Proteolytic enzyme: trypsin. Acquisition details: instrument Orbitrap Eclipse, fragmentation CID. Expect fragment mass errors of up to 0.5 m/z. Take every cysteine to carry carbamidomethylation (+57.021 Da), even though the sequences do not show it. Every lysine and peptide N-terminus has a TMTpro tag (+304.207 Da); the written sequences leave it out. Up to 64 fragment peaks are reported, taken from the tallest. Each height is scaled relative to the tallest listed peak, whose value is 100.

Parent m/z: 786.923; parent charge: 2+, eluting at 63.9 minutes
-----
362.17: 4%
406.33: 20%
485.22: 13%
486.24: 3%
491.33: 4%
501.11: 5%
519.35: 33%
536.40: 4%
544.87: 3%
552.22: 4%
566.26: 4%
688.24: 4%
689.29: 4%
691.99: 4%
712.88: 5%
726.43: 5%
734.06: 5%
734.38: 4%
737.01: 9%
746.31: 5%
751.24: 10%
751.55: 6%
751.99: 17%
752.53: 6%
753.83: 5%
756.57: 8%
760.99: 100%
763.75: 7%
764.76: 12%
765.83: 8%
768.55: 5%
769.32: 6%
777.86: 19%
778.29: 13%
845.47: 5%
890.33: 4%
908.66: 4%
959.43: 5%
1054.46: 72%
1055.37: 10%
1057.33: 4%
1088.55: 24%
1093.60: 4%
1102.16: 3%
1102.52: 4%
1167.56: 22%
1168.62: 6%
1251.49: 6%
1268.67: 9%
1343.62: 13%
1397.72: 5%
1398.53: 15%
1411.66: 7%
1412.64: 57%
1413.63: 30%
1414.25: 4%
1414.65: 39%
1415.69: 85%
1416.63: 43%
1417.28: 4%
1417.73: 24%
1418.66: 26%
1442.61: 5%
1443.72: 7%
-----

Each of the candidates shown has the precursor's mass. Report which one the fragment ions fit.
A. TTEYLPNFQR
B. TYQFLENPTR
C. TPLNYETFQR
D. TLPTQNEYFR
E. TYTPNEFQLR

Option D: TLPTQNEYFR. The matched b and y ions number 3 for A, 3 for B, 3 for C, 10 for D and 4 for E.

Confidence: very strong
Fragment assignments:
b1	406.33
y3	485.22
y3+i	486.24
a2	491.33
b2	519.35
prec-H2O²⁺	777.86
b5	845.47
b6	959.43
y8	1054.46
y8+i	1055.37
b7	1088.55
y9	1167.56
y9+i	1168.62
b8	1251.49